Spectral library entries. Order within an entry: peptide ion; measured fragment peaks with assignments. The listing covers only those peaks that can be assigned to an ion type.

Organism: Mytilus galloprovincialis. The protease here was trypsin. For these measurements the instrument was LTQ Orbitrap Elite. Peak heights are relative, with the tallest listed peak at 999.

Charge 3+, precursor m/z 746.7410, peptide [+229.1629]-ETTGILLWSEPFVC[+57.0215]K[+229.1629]
{120.0800, 645} [Imm-F]
{159.0903, 601} [Imm-W]
{230.1685, 917} [whole tag]
{359.2104, 311} [b1]
{376.2728, 424} [y1]
{536.3018, 797} [y2]
{561.3031, 139} [b3]
{618.3252, 810} [b4]
{635.3711, 379} [y3]
{703.4095, 429} [a5]
{731.4091, 999} [b5]
{782.4327, 152} [y4]
{816.4943, 189} [a6]
{844.4915, 614} [b6]
{879.4869, 379} [y5]
{957.5681, 267} [b7]
Confidence: near certain, 99%

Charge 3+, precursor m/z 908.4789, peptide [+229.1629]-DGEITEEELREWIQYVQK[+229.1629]
{102.0546, 99} [Imm-E]
{136.0756, 95} [Imm-Y]
{159.0913, 284} [Imm-W]
{230.1696, 999} [whole tag]
{345.1967, 229} [b1]
{374.2218, 69} [a2]
{376.2743, 265} [y1]
{487.3076, 78} [y2-NH3]
{503.2662, 115} [a3]
{504.3347, 254} [y2]
{531.2590, 342} [b3]
{603.4026, 113} [y3]
{644.3440, 262} [b4]
{745.3916, 123} [b5]
{766.4614, 183} [y4]
{846.4373, 74} [a6]
{874.4341, 180} [b6]
{894.5209, 123} [y5]
{979.4855, 87} [b14^2]
{1003.4716, 175} [b7]
{1007.6057, 93} [y6]
{1061.0223, 67} [b15^2]
{1132.5162, 355} [b8]
Confidence: near certain, 99%

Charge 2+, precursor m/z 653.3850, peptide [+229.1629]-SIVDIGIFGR
{120.0798, 341} [Imm-F]
{158.0909, 177} [y1-NH3]
{175.1180, 318} [y1]
{215.1116, 172} [y2-NH3]
{230.1684, 549} [whole tag]
{232.1386, 98} [y2]
{289.2054, 132} [a1]
{317.2000, 355} [b1]
{362.1796, 232} [y3-NH3]
{375.2025, 53} [GIFG internal]
{379.2048, 101} [y3]
{402.2891, 90} [a2]
{430.2840, 162} [b2]
{501.3566, 57} [a3]
{549.3105, 167} [y5]
{644.3756, 999} [b4]
{662.3931, 917} [y6]
{757.4597, 91} [b5]
{760.3923, 99} [y7-NH3]
{777.4189, 162} [y7]
{814.4829, 645} [b6]
{876.4827, 163} [y8]
Confidence: near certain, 99%